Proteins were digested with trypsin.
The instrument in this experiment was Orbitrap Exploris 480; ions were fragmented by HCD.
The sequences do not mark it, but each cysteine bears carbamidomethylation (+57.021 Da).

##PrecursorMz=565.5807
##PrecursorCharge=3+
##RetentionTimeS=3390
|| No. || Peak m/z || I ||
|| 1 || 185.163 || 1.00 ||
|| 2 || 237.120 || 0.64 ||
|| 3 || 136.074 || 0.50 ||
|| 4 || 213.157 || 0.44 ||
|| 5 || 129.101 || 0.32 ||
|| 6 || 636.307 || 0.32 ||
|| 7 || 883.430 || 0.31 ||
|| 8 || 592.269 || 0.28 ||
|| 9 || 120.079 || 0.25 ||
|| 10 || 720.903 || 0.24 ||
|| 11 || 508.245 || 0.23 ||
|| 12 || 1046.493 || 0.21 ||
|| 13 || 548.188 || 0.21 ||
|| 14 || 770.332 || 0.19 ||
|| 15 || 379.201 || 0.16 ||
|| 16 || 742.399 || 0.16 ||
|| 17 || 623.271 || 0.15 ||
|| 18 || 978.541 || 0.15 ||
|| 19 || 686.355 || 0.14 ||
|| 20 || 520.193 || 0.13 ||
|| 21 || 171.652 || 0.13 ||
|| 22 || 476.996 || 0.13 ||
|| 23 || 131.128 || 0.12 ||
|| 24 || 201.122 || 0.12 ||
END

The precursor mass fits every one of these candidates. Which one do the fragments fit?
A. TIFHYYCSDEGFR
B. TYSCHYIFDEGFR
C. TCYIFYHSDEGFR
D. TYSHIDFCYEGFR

Answer: B
Per candidate, the matched b and y ions number 3 for A, 7 for B, 3 for C and 2 for D.

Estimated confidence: firm
Peak identities: 379.201 = y3, 508.245 = y4, 623.271 = y5, 770.332 = y6, 883.430 = y7, 1046.493 = y8, 592.269 = y9^2, 237.120 = a2, 548.188 = int YSCH, 120.079 = immonium F, 136.074 = immonium Y